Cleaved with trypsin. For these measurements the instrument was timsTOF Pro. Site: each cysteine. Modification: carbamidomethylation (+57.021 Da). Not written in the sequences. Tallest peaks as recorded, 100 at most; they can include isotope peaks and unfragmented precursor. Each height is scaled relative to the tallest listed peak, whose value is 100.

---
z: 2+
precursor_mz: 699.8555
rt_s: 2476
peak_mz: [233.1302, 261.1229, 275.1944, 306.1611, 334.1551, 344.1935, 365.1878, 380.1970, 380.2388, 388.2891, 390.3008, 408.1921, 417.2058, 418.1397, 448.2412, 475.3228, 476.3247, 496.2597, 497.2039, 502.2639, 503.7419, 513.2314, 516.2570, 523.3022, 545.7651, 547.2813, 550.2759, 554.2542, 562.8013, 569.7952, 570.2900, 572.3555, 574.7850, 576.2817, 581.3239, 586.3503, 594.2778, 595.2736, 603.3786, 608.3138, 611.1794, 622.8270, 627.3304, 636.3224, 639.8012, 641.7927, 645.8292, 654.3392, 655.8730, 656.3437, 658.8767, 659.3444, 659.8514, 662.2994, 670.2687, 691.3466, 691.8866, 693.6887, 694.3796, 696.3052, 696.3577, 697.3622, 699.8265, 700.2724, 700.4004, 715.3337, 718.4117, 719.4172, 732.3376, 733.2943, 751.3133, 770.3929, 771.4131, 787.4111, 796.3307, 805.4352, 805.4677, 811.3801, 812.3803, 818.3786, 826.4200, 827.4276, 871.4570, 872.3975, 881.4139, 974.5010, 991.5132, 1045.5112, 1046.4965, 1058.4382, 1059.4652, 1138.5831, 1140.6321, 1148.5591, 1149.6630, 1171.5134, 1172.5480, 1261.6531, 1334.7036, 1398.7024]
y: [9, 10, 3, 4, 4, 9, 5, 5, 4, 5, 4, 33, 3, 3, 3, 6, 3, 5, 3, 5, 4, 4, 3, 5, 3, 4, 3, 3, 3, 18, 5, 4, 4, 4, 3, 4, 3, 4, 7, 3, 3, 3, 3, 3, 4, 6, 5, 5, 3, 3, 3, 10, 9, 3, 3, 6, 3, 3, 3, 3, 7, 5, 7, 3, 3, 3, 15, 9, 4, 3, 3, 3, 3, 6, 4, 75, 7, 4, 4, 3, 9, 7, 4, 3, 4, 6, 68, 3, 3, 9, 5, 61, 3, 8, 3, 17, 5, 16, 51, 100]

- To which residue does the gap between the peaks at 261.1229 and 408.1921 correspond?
  The interval measures 147.0692 and matches phenylalanine (F), residue mass 147.0684.

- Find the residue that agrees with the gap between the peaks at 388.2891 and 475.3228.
  Peak-to-peak difference 87.0337; matches serine (S), residue mass 87.0320.

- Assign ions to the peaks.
  1398.7024 p, 805.4352 y_7, 991.5132 y_8, 1138.5831 y_9, 408.1921 b_3, 569.7952 y_9^2, 718.4117 y_6, 261.1229 b_2, 233.1302 a_2, 719.4172 y_6 iso1, 344.1935 b_3-CH4SO, 603.3786 y_5, 475.3228 y_4, 691.3466 p-NH3^2, 388.2891 y_3, 496.2597 y_8^2, 380.1970 a_3, 334.1551 internal FW, 796.3307 b_6, 586.3503 y_5-NH3, 476.3247 y_4 iso1

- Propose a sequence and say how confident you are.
  - M[Oxidation]IFWSDQSLKK - 99%

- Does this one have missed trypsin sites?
  1 missed, following K10.

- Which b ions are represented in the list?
  b2, b3 and b6.

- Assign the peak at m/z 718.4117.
  That's y_6 at m/z 718.4117, in other words the last 6 residues (DQSLKK), charge 1+.